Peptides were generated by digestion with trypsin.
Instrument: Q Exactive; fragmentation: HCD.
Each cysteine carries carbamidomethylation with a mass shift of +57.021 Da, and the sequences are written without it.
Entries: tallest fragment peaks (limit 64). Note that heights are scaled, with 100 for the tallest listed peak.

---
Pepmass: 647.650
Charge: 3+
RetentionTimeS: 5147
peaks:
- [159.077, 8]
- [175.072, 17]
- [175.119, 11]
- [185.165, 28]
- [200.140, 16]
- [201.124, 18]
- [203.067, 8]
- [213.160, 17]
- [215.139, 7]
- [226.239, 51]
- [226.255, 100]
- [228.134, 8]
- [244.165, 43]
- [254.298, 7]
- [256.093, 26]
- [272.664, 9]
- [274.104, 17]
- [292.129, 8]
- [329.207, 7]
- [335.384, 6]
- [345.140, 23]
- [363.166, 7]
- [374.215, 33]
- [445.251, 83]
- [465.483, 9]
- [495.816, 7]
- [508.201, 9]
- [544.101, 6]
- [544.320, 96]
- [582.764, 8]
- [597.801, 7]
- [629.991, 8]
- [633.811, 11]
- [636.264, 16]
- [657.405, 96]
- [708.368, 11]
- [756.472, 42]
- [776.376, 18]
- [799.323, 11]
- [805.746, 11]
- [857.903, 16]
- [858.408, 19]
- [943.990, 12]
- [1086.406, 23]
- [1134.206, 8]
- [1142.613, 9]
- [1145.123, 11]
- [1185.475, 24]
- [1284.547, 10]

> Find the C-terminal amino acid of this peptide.
R, arginine.

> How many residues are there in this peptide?
A total of 18 residues.

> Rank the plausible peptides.
DSAAYQYGDDVVIVAAQR - high, 99%

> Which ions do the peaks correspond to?
175.119 y1
374.215 y3
445.251 y4
544.320 y5
272.664 y5++
657.405 y6
329.207 y6++
756.472 y7
1142.613 y11
203.067 b2
274.104 b3
345.140 b4
508.201 b5
636.264 b6
799.323 b7
1086.406 b10
1185.475 b11
1284.547 b12
708.368 y13-H2O++
256.093 b3-H2O
175.072 a2
159.077 int(SA)
185.165 int(VI-CO)
213.160 int(VI)
292.129 int(YQ)
363.166 int(AYQ)

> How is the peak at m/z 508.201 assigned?
The peak at m/z 508.201 is the ion b5, which here means the first 5 residues (DSAAY), charge 1+.